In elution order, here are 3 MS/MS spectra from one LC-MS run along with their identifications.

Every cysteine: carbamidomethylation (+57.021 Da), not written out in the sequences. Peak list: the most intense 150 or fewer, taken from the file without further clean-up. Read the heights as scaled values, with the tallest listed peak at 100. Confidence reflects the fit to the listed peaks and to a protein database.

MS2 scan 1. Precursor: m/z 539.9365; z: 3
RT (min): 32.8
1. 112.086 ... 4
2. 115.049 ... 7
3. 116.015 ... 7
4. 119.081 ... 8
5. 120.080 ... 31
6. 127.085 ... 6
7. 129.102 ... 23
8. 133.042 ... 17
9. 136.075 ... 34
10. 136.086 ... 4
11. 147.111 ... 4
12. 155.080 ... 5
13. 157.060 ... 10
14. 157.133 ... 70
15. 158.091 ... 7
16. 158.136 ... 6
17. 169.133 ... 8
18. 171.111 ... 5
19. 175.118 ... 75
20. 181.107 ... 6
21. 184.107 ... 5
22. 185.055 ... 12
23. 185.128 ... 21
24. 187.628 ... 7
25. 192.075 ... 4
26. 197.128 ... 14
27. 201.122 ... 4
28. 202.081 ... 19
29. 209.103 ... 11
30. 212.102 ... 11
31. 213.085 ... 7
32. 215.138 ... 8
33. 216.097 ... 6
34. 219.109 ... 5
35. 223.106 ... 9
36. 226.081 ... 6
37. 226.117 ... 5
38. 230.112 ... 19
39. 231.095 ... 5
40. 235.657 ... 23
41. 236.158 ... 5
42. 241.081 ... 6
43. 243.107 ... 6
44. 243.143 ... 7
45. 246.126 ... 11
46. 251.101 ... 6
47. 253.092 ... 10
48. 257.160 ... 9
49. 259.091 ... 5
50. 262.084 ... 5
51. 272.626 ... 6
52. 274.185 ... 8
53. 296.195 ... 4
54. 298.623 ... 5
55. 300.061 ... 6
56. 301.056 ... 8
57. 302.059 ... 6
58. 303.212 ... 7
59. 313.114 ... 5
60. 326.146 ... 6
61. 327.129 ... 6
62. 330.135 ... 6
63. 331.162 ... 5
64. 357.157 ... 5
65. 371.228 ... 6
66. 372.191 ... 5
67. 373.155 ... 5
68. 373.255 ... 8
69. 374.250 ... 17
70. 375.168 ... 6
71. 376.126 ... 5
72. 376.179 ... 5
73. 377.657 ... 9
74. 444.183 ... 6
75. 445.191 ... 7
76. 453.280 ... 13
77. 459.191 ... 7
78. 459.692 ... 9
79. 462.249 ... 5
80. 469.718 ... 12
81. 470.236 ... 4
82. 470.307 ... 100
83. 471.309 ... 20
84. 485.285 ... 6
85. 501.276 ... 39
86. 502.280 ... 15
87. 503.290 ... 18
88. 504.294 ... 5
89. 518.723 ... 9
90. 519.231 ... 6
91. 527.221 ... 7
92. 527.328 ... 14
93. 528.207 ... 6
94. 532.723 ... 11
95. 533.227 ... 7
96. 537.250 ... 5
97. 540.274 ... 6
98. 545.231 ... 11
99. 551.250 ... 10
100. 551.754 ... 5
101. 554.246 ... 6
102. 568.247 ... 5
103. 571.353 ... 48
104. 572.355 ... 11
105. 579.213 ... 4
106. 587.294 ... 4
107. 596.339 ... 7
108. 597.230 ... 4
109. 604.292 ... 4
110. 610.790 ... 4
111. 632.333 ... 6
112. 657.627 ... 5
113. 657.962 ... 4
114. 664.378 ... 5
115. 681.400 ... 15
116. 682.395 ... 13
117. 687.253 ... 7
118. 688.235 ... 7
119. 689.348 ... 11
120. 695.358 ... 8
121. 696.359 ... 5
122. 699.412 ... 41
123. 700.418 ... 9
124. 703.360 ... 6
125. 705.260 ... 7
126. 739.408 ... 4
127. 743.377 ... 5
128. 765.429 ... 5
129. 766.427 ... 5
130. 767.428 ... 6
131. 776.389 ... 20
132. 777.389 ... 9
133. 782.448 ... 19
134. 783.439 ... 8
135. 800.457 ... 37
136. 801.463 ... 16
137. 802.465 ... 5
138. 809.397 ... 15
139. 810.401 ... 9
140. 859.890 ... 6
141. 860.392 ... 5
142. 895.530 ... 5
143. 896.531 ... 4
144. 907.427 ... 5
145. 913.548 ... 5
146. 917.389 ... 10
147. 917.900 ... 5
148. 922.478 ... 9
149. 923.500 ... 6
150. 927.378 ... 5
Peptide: SNQNTCITQTPVVR
Est. probability: 0.99
Chemical formula: C65H112N22O24S
Protein's organism: Nitrospira moscoviensis
What each peak is: imm(R-NH3) at 112.086 | imm(C(cam)) at 133.042 | y1-NH3 at 158.091 | y1 at 175.118 | b2-NH3 at 185.055 | b2 at 202.081 | y4^2 at 235.657 | y4^2 M+1 at 236.158 | y2-NH3 at 257.160 | y2 at 274.185 | internal-PVV at 296.195 | b3-NH3 at 313.114 | internal-TQT at 331.162 | internal-TCI-H2O at 357.157 | y3 at 373.255 | internal-TCI at 375.168 | internal-NTC at 376.126 | b4 at 444.183 | y4-NH3 at 453.280 | y4 at 470.307 | y4 M+1 at 471.309 | b5-H2O at 527.221 | b5-NH3 at 528.207 | b5 at 545.231 | y5 at 571.353 | y5 M+1 at 572.355 | y6-H2O at 681.400 | b6-H2O at 687.253 | b6-NH3 at 688.235 | y6 at 699.412 | y6 M+1 at 700.418 | b6 at 705.260 | y7-H2O at 782.448 | y7-NH3 at 783.439 | y7 at 800.457 | y7 M+1 at 801.463 | y7 M+2 at 802.465 | y8-H2O at 895.530 | y8-H2O M+1 at 896.531 | y8 at 913.548
Likely also present: ALEESYLNGHPTQR, charge 3, m/z 538.93; its peaks: b2 at 185.128 | y4 at 501.276 | y6 at 695.358 | y7 at 809.397 | y8 at 922.478

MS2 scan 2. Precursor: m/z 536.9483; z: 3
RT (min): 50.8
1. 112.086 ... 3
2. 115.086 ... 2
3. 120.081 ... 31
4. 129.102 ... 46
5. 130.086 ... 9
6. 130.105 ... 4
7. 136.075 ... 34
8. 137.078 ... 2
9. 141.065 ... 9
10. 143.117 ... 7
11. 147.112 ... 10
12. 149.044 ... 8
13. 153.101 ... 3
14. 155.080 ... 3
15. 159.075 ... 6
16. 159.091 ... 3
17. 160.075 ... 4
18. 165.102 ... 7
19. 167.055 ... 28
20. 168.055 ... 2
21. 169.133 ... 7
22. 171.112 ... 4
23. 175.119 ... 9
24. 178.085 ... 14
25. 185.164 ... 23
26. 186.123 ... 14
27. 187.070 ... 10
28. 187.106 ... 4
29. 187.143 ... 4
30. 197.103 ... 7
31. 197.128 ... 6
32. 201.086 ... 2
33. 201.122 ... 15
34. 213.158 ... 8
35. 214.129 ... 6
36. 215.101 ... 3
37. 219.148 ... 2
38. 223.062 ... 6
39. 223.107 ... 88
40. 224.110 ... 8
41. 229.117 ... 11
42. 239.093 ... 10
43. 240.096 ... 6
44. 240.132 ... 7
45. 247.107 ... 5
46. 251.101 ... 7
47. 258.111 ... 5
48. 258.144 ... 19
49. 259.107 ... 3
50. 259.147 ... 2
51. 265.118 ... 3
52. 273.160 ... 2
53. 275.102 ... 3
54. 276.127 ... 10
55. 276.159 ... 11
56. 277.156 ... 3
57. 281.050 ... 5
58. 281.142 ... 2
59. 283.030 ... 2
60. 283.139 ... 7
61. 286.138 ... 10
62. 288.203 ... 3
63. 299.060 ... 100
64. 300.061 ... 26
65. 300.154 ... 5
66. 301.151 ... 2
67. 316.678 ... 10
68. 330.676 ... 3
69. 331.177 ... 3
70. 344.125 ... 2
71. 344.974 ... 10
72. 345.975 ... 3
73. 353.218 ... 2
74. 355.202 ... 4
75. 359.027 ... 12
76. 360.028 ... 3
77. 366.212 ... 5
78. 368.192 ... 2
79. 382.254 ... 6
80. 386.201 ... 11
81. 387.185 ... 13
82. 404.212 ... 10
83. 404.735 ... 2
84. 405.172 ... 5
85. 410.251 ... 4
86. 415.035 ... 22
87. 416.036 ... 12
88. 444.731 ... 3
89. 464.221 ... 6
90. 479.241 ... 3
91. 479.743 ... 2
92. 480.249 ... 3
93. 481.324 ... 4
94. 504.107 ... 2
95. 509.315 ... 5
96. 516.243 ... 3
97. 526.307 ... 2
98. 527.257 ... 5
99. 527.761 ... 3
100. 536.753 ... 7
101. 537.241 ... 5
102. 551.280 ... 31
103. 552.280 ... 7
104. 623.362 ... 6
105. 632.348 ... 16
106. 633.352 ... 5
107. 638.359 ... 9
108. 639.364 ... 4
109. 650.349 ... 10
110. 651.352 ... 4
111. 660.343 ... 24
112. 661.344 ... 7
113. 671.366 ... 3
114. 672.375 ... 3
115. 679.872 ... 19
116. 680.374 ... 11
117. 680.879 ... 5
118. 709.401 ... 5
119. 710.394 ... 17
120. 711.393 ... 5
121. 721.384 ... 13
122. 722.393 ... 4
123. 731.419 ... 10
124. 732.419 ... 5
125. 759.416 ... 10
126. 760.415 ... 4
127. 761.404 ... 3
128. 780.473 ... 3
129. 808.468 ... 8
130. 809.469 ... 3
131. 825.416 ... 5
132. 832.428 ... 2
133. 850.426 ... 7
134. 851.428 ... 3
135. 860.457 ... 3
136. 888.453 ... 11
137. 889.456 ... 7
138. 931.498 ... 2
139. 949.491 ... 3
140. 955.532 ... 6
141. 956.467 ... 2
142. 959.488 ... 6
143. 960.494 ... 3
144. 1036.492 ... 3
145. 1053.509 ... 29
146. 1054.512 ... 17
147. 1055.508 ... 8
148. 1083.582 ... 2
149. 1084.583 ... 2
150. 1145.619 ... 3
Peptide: SYGRPVVEAVFQEK
Est. probability: 0.99
Chemical formula: C73H113N19O22
Protein's organism: Nitrospira moscoviensis
What each peak is: imm(R-NH3) at 112.086 | imm(F) at 120.081 | y1-H2O at 129.102 | y1-NH3 at 130.086 | y1-H2O M+1 at 130.105 | imm(Y) at 136.075 | imm(Y) M+1 at 137.078 | y1 at 147.112 | a2 at 223.107 | a2 M+1 at 224.110 | b2 at 251.101 | y2-H2O at 258.144 | y2-H2O M+1 at 259.147 | b5^2 at 281.142 | internal-VEA at 300.154 | b6^2 at 330.676 | y3-H2O at 386.201 | y3-NH3 at 387.185 | y3 at 404.212 | internal-FQE at 405.172 | internal-GRPV at 410.251 | b8^2 at 444.731 | b4 at 464.221 | y4 at 551.280 | y4 M+1 at 552.280 | a6 at 632.348 | a6 M+1 at 633.352 | y5 at 650.349 | y5 M+1 at 651.352 | b6 at 660.343 | b6 M+1 at 661.344 | y12^2 at 679.872 | y12^2 M+1 at 680.374 | y12^2 M+2 at 680.879 | y6 at 721.384 | y6 M+1 at 722.393 | a7 at 731.419 | a7 M+1 at 732.419 | b7 at 759.416 | b7 M+1 at 760.415 | y13^2 at 761.404 | y7 at 850.426 | y7 M+1 at 851.428 | a8 at 860.457 | b8 at 888.453 | b8 M+1 at 889.456 | a9 at 931.498 | y8 at 949.491 | b9 at 959.488 | b9 M+1 at 960.494 | y10 at 1145.619
Likely also present: ADVIVEYDGKPMDSPTHLR, charge 4, m/z 536.52; its peaks: y1 at 175.119 | b2 at 187.070 | b3 at 286.138 | y2 at 288.203 | y4 at 526.307 | y5 at 623.362 | y6 at 710.394 | y7 at 825.416 | y9 at 1053.509

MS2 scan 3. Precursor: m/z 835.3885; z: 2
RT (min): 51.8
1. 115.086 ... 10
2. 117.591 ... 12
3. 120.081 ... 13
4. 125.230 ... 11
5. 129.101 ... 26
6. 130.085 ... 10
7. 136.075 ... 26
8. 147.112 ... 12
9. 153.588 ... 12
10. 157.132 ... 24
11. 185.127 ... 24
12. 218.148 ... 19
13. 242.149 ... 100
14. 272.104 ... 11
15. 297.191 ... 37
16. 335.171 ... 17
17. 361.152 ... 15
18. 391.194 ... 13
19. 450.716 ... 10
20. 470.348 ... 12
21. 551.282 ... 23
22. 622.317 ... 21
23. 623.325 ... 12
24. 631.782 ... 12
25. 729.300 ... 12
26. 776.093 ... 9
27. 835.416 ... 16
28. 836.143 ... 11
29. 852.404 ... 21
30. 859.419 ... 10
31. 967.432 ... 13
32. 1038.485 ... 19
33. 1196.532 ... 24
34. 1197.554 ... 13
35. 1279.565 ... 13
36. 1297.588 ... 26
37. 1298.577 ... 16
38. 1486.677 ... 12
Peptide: LAGMTGTADTEAGEFAK
Est. probability: 0.99
Chemical formula: C70H112N18O27S
Protein's organism: Nitrospira moscoviensis
What each peak is: imm(F) at 120.081 | y1-H2O at 129.101 | y1-NH3 at 130.085 | y1 at 147.112 | a2 at 157.132 | b2 at 185.127 | y2 at 218.148 | b3 at 242.149 | internal-AGMT at 361.152 | y5 at 551.282 | y6 at 622.317 | y6 M+1 at 623.325 | y8 at 852.404 | y9 at 967.432 | y10 at 1038.485 | y12 at 1196.532 | y13-H2O at 1279.565 | y13 at 1297.588

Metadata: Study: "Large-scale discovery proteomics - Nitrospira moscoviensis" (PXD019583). Material from Nitrospira moscoviensis was analysed. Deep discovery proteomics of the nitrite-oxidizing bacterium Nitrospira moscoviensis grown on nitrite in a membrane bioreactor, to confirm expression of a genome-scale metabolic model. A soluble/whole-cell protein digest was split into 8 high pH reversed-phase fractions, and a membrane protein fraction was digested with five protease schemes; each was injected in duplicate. Conditions of this sample: run type: fraction series; strain: M-1; genome: NZ_CP011801.1; material: cells; medium: NOB mineral salts medium with nitrite; setting: membrane bioreactor, steady state; extract: soluble protein fraction, high pH reversed-phase fractionated; fraction: high pH fraction 3. Proteins were proteolysed with trypsin. Measured on Q Exactive.